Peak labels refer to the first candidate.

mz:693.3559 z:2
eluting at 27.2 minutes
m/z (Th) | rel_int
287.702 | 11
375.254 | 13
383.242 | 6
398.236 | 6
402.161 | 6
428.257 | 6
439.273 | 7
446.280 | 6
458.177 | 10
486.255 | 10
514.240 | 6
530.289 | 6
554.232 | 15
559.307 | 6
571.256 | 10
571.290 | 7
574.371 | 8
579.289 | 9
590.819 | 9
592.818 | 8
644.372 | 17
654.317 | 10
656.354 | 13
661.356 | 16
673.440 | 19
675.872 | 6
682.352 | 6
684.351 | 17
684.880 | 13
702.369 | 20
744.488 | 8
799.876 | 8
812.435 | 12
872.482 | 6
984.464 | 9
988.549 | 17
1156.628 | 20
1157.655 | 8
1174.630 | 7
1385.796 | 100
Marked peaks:
| m/z | ion |
|---|---|
| 383.242 | y(3) |
| 530.289 | y(4) |
| 702.369 | y(6) |
| 872.482 | y(8) |
| 514.240 | b(4) |
| 571.256 | b(5) |
| 684.351 | b(6) |
| 554.232 | b(5)-NH3 |
| 656.354 | a(6) |
| 661.356 | precursor-CH4SO^2+ |
Sequence: C(+39.99)KELGITAM(+15.99)HVK (0.30)
Observed mass: 1384.697 Da

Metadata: The sample under study is from Arabidopsis thaliana. The sample: material: seedlings; time: 10 days; extract: anti-GFP immunoprecipitation. The proteins had been digested by trypsin. The measurements used timsTOF Pro as the mass spectrometer and CID for fragmentation.